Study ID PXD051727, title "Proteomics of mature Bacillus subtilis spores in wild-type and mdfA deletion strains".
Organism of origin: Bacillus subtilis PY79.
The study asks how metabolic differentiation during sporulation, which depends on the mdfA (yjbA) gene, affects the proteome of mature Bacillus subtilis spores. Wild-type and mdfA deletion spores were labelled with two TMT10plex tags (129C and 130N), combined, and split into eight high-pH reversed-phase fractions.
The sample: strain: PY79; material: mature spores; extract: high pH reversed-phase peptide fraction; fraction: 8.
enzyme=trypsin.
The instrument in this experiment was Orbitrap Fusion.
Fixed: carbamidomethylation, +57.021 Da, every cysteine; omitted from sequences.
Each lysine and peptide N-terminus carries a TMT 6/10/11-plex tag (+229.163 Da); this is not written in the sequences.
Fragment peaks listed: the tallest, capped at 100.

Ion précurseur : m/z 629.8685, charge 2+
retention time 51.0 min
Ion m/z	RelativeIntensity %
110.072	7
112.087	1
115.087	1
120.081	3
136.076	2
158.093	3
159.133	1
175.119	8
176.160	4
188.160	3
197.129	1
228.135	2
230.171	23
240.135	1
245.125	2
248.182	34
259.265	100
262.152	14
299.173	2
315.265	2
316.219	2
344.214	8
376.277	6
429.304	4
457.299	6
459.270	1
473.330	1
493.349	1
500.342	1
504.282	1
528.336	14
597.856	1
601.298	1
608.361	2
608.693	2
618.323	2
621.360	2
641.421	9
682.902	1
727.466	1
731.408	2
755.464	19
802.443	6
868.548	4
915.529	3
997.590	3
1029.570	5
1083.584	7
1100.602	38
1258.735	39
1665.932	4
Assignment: NLALNIESR (very strong, 99%)
Matched intensity: 44% | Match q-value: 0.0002 | Source protein: 6-phosphogluconate dehydrogenase, NADP(+)-dependent, decarboxylating (gndA, P80859) | Species: Bacillus subtilis | Residues the ladder does not order: none
Identified fragments: [(1258.735, "precursor"), (230.171, "whole tag"), (755.464, "b5"), (262.152, "y2"), (528.336, "b3"), (641.421, "b4"), (344.214, "b1"), (175.119, "y1"), (457.299, "b2"), (802.443, "y7"), (868.548, "b6"), (429.304, "a2"), (915.529, "y8"), (997.590, "b7"), (158.093, "y1-NH3"), (731.408, "y6"), (316.219, "a1"), (245.125, "y2-NH3"), (299.173, "internal ALN"), (621.360, "precursor-NH3++"), (618.323, "y5"), (727.466, "a5"), (500.342, "a3"), (601.298, "y5-NH3"), (112.087, "R-NH3 immonium"), (504.282, "y4")]